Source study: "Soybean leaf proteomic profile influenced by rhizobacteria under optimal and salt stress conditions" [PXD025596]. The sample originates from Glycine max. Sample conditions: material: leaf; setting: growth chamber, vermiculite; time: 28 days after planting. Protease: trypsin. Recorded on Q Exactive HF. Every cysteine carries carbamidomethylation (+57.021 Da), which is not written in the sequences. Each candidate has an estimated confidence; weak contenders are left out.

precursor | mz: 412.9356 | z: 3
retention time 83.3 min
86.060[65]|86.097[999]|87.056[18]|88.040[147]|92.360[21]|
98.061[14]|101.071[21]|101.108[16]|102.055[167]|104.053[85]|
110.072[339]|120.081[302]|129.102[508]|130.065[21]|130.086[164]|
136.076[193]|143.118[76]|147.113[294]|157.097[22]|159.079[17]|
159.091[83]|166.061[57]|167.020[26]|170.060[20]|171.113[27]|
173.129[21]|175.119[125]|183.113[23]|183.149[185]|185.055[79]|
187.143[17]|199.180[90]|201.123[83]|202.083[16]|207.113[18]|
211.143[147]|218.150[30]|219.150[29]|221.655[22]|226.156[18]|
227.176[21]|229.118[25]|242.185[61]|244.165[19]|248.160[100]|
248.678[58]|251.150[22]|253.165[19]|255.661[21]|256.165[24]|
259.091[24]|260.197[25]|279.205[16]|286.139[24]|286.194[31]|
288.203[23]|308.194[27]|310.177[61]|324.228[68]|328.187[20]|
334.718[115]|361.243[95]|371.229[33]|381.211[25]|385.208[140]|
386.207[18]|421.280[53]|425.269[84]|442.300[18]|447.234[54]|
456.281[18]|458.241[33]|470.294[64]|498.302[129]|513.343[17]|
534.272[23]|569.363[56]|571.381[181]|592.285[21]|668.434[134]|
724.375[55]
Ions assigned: immonium L/I at 86.097 | immonium K at 101.108 | immonium E at 102.055 | y1-H2O at 129.102 | y1-NH3 at 130.086 | y1 at 147.113 | b2 at 242.185 | y2 at 248.160 | y5^2+ at 286.194 | internal-PPI at 308.194 | internal-EVV-H2O at 310.177 | internal-PIL at 324.228 | internal-EVV at 328.187 | y6^2+ at 334.718 | y3 at 361.243 | b3 at 371.229 | internal-PPIL at 421.280 | y8-NH3^2+ at 425.269 | a4 at 442.300 | internal-KEVV at 456.281 | b4 at 470.294 | y9^2+ at 498.302 | b5 at 569.363 | y5 at 571.381 | y6 at 668.434
Proposed peptide: IKEVVPPILTK
Confidence: secure, 99%
Modifications: none
Chemical formula: C59H105N13O15
Monoisotopic mass: 1235.7853 Da
Precursor error: -0.3 ppm
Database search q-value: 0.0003